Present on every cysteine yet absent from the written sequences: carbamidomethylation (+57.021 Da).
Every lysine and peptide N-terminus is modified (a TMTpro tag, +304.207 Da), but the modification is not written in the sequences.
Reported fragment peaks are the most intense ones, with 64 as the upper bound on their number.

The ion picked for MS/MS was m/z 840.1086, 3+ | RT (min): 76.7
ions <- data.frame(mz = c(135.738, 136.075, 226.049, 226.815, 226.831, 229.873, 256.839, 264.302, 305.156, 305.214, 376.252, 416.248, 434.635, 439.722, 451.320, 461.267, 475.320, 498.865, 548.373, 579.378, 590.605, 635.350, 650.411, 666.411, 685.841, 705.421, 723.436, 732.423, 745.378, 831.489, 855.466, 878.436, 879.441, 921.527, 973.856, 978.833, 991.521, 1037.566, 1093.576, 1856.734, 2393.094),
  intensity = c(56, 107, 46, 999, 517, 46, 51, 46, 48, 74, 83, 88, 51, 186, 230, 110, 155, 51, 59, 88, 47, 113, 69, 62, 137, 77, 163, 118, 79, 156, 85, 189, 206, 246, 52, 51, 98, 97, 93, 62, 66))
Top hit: AVCNELTNYLDPTGSQK [99%]
Chemical formula: C96[13C]14H178N24[15N]4O36S; Calculated monoisotopic mass: 2517.3030 Da; Mass error: +0.4 ppm; Share of listed intensity explained: 37%; Backbone bonds with an ion: 10 of 16; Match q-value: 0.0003; Stretches of unproven order: N4-E5, T7-D11, P12-T13
Peak annotations:
921.527,y(6)
451.320,y(1)
879.441,b(5) isotope
878.436,b(5)
723.436,y(4)
475.320,b(2)
635.350,b(3)
461.267,y(6) 2+
136.075,immonium Y
991.521,b(6)
579.378,y(2)
376.252,b(1)
705.421,y(4)-H2O
305.214,intact tag
666.411,y(3)

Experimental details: Proteins were subjected to digestion with trypsin. The mass spectrometer was Orbitrap Fusion Lumos.